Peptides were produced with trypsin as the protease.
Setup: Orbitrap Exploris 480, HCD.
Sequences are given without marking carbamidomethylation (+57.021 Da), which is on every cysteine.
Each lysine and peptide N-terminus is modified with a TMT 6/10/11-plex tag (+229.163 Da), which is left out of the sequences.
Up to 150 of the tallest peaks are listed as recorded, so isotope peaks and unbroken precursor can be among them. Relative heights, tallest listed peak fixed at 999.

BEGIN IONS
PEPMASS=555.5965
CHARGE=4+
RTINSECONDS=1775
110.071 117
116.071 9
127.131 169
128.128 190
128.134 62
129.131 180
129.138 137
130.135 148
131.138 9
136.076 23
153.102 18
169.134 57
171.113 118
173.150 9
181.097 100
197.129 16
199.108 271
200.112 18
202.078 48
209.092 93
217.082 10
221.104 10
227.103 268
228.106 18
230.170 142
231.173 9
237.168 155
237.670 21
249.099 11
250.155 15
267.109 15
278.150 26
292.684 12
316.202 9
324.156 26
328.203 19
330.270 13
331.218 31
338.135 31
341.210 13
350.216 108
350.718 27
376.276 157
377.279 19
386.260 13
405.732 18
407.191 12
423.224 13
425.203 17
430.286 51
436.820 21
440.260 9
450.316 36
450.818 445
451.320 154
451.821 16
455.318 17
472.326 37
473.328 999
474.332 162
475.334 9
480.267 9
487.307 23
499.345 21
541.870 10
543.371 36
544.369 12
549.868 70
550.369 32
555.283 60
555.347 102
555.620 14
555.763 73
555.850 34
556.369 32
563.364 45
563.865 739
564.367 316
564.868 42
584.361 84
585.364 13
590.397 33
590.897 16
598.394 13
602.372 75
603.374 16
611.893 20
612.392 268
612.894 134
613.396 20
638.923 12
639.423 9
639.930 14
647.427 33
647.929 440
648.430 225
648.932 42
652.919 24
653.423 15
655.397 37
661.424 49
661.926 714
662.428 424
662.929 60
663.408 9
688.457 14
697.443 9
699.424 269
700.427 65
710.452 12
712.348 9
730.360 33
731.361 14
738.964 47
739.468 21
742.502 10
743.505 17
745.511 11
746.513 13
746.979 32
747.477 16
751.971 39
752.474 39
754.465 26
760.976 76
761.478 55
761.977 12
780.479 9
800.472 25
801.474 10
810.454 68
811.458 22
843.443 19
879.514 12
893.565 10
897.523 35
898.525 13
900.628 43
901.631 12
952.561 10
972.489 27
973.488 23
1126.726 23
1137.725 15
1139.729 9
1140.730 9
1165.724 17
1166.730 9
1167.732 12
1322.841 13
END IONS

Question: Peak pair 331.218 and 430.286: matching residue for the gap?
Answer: Gap of 99.068 observed, consistent with residue mass 99.068 for valine (V).

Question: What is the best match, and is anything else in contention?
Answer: TVIKPEPVPTPEPK (99%)

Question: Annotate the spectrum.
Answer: 376.276 -> y1 +K, 473.328 -> y2 +P, 237.168 -> y2++, 602.372 -> y3 +E, 699.424 -> y4 +P, 350.216 -> y4++, 800.472 -> y5 +T, 897.523 -> y6 +P, 331.218 -> b1 +T, 430.286 -> b2 +V, 543.371 -> b3 +I, 900.628 -> b4 +K, 450.818 -> b4++, 499.345 -> b5++ +P, 1126.726 -> b6 +E, 563.865 -> b6++, 612.392 -> b7++ +P, 1322.841 -> b8 +V, 661.926 -> b8++, 710.452 -> b9++ +P, 760.976 -> b10++ +T, 455.318 -> y2-H2O, 584.361 -> y3-H2O, 292.684 -> y3-H2O++, 341.210 -> y4-H2O++, 879.514 -> y6-H2O, 440.260 -> y6-H2O++, 652.919 -> b8-H2O++, 751.971 -> b10-H2O++, 169.134 -> internal-PV-CO, 171.113 -> internal-PT-CO, 181.097 -> internal-PT-H2O, 197.129 -> internal-PV, 199.108 -> internal-PT, 209.092 -> internal-PE-H2O, 227.103 -> internal-PE, 324.156 -> internal-PEP, 423.224 -> internal-PEPV, 425.203 -> internal-PTPE, 697.443 -> internal-IKPE, 230.170 -> tag ion, 127.131 -> reporter, 128.128 -> reporter, 128.134 -> reporter, 129.131 -> reporter, 129.138 -> reporter, 130.135 -> reporter, 131.138 -> reporter, 200.112 -> internal-PT isotope, 228.106 -> internal-PE isotope, 231.173 -> tag ion isotope, 237.670 -> y2++ isotope, 350.718 -> y4++ isotope, 377.279 -> y1 isotope, 451.320 -> b4++ isotope, 451.821 -> b4++ 2nd isotope, 474.332 -> y2 isotope, 475.334 -> y2 2nd isotope, 564.367 -> b6++ isotope, 564.868 -> b6++ 2nd isotope, 585.364 -> y3-H2O isotope, 603.374 -> y3 isotope, 612.894 -> b7++ isotope, 613.396 -> b7++ 2nd isotope, 653.423 -> b8-H2O++ isotope, 662.428 -> b8++ isotope, 662.929 -> b8++ 2nd isotope, 700.427 -> y4 isotope, 752.474 -> b10-H2O++ isotope, 761.478 -> b10++ isotope, 761.977 -> b10++ 2nd isotope, 801.474 -> y5 isotope, 898.525 -> y6 isotope, 901.631 -> b4 isotope

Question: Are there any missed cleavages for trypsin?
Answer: None present.